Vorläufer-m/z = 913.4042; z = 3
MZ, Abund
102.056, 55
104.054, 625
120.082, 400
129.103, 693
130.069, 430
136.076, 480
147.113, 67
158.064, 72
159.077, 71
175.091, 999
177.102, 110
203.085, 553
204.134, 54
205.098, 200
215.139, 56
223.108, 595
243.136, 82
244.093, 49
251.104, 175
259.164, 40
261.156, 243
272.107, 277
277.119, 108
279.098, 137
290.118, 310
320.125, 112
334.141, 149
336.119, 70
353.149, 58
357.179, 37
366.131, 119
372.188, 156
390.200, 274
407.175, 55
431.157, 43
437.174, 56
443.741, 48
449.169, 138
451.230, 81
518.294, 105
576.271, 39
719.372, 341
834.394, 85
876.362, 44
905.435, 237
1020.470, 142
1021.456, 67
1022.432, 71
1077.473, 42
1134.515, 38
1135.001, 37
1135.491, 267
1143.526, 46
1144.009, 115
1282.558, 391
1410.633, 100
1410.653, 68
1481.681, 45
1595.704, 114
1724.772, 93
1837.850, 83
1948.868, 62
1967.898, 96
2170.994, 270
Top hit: MASYDGFELENAKFDDADSNKEGGK
Confidence: firm
Lower-ranked matches: none in contention
Modified residues: none
Chemical formula: C116H172N30O45S
Precursor mass error: +3.4 ppm
Backbone bonds with an ion: 19 of 24
Measured neutral mass: 2737.191 Da
Residues whose order the peaks leave open: M1-A2, G6-E8, E10-N11, S19-N20
Fragment ions: 147.113 (y1 +K); 204.134 (y2 +G); 261.156 (y3 +G); 390.200 (y4 +E); 518.294 (y5 +K); 719.372 (y7 +SN); 834.394 (y8 +D); 905.435 (y9 +A); 1020.470 (y10 +D); 1135.491 (y11 +D); 1282.558 (y12 +F); 1410.653 (y13 +K); 1481.681 (y14 +A); 1724.772 (y16 +EN); 1837.850 (y17 +L); 2170.994 (y20 +GFE); 1143.526 (y21++ +D); 203.085 (b2 +MA); 290.118 (b3 +S); 129.103 (y1-H2O); 372.188 (y4-H2O); 1077.473 (y20-NH3++); 1134.515 (y21-H2O++); 1135.001 (y21-NH3++); 272.107 (b3-H2O); 175.091 (a2); 159.077 (internal-AS); 177.102 (internal-GF-CO); 205.098 (internal-GF); 215.139 (internal-EL-CO); 223.108 (internal-SY-CO); 243.136 (internal-EL); 244.093 (internal-EN); 251.104 (internal-SY); 277.119 (internal-FE); 279.098 (internal-YD); 320.125 (internal-DGF); 334.141 (internal-GFE); 336.119 (internal-YDG); 357.179 (internal-LEN); 366.131 (internal-SYD); 449.169 (internal-DGFE); 102.056 (imm E); 104.054 (imm M); 120.082 (imm F); 136.076 (imm Y)

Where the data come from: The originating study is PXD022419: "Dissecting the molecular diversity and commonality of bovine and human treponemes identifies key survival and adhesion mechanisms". Experimental condition: material: cell pellet. Peptides were produced with trypsin as the protease. Instrument = Q Exactive.